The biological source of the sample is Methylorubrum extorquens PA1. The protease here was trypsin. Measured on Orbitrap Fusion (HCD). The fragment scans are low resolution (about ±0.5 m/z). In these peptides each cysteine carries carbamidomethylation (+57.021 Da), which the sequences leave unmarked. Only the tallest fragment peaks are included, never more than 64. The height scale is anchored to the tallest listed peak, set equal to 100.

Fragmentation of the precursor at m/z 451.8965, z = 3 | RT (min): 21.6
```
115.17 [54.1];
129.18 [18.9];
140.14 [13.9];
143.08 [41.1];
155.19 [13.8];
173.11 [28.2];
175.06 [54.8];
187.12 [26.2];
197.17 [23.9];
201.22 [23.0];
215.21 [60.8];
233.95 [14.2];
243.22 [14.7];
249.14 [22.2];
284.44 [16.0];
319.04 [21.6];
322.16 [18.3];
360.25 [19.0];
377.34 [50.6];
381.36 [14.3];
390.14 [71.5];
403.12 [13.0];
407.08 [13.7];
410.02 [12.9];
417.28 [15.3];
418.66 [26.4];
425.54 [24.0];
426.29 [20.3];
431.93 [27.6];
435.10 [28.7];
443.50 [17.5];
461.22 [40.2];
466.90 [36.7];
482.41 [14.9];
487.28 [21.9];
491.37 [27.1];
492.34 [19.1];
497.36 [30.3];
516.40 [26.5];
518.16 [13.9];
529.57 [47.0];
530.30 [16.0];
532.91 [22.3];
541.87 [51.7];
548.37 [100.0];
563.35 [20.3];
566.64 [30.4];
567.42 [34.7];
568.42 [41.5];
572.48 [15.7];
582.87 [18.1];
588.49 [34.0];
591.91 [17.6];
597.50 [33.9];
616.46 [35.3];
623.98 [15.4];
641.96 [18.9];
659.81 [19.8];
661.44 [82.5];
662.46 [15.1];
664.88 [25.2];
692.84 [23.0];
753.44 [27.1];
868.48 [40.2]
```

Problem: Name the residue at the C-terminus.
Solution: Arginine (R).

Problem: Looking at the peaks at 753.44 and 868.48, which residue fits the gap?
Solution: Peak-to-peak difference 115.04; matches aspartate (D), residue mass 115.03.

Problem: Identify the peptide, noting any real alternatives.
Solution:
1. AAETIDHEQALR	99%

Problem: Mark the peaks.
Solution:
115.17	a2
143.08	b2
175.06	y1
377.34	y6^2
435.10	y7^2
487.28	y4
491.37	y8^2
541.87	y9^2
616.46	y5
641.96	y11^2
753.44	y6
868.48	y7